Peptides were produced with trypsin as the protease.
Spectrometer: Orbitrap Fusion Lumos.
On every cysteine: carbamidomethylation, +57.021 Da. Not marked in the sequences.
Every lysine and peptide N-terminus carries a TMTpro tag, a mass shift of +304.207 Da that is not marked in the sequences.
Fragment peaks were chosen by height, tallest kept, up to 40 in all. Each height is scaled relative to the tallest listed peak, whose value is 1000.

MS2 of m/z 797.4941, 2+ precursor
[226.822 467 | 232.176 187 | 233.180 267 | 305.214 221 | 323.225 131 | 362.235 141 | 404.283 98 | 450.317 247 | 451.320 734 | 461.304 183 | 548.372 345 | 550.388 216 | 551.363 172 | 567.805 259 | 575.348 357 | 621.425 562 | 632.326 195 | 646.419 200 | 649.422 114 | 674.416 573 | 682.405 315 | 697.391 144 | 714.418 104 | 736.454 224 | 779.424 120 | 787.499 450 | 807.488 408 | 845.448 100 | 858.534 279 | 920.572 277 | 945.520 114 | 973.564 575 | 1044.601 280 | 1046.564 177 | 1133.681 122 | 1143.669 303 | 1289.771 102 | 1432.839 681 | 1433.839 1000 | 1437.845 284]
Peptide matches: {"GVNVLADAVK": 0.99}
Precursor mass error: -0.7 ppm
Share of listed intensity explained: 52%
Bonds covered: 9 of 9
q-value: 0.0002
Neutral mass: 1592.974 Da
Order not fixed by the main ion series: none
Assignments:
451.320 → y1
973.564 → b7
674.416 → b4
621.425 → y3
787.499 → b5
807.488 → y5
575.348 → b3
1143.669 → b9
1044.601 → b8
858.534 → b6
920.572 → y6
736.454 → y4
305.214 → whole tag
550.388 → y2
646.419 → a4
461.304 → b2
362.235 → b1
1133.681 → y8